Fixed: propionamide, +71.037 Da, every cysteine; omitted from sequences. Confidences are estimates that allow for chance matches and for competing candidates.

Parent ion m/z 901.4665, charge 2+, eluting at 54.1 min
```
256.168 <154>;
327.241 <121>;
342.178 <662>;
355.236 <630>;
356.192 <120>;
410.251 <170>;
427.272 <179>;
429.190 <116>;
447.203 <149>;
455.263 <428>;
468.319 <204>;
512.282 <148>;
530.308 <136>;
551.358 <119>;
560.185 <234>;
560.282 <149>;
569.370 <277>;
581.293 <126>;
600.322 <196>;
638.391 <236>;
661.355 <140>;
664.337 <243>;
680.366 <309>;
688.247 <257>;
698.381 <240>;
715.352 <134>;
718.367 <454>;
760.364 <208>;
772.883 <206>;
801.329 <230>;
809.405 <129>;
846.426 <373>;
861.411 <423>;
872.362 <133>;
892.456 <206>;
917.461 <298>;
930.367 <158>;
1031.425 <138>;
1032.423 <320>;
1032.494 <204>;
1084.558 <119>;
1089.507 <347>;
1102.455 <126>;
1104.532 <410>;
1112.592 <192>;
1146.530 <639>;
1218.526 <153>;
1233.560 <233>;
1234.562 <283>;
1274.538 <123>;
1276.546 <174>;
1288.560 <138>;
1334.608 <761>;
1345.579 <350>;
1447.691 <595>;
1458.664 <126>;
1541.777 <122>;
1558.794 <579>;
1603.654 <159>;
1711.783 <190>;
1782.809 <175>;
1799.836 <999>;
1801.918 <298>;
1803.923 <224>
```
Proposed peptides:
1. AIAVLTSGGDAQGMNAAVR (prob. 99%)
Mods: none; Formula: C74H128N24O26S; Calculated monoisotopic mass: 1800.9152 Da; Intensity explained: 43%; Bond coverage: 13 of 18; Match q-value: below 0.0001; Species: Homo sapiens; Order not shown by the fragments: A1-I2, N15-R19
Labelled peaks:
```
256.168 <154> b3;
327.241 <121> a4;
342.178 <662> none;
355.236 <630> b4;
356.192 <120> internal-NAAV;
410.251 <170> none;
427.272 <179> none;
429.190 <116> none;
447.203 <149> none;
455.263 <428> none;
468.319 <204> b5;
512.282 <148> none;
530.308 <136> y5;
551.358 <119> b6-18;
560.185 <234> none;
560.282 <149> none;
569.370 <277> b6;
581.293 <126> none;
600.322 <196> none;
638.391 <236> b7-18;
661.355 <140> y6;
664.337 <243> none;
680.366 <309> none;
688.247 <257> none;
698.381 <240> none;
715.352 <134> y15-18(2+);
718.367 <454> y7;
760.364 <208> none;
772.883 <206> none;
801.329 <230> none;
809.405 <129> y17(2+);
846.426 <373> y8;
861.411 <423> none;
872.362 <133> none;
892.456 <206> prec-18(2+);
917.461 <298> y9;
930.367 <158> none;
1031.425 <138> none;
1032.423 <320> none;
1032.494 <204> y10;
1084.558 <119> b12;
1089.507 <347> y11;
1102.455 <126> none;
1104.532 <410> none;
1112.592 <192> none;
1146.530 <639> y12;
1218.526 <153> none;
1233.560 <233> y13;
1234.562 <283> y13+i;
1274.538 <123> none;
1276.546 <174> none;
1288.560 <138> none;
1334.608 <761> y14;
1345.579 <350> none;
1447.691 <595> y15;
1458.664 <126> none;
1541.777 <122> none;
1558.794 <579> none;
1603.654 <159> none;
1711.783 <190> none;
1782.809 <175> none;
1799.836 <999> none;
1801.918 <298> prec;
1803.923 <224> none
```

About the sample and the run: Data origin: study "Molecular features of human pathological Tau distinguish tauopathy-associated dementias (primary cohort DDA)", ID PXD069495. The biological source of the sample is Homo sapiens. Experimental condition: material: cerebral cortex; clinical group: Alzheimer disease; extract: sarkosyl-insoluble fraction. The protease used was trypsin. Data were collected on timsTOF Pro.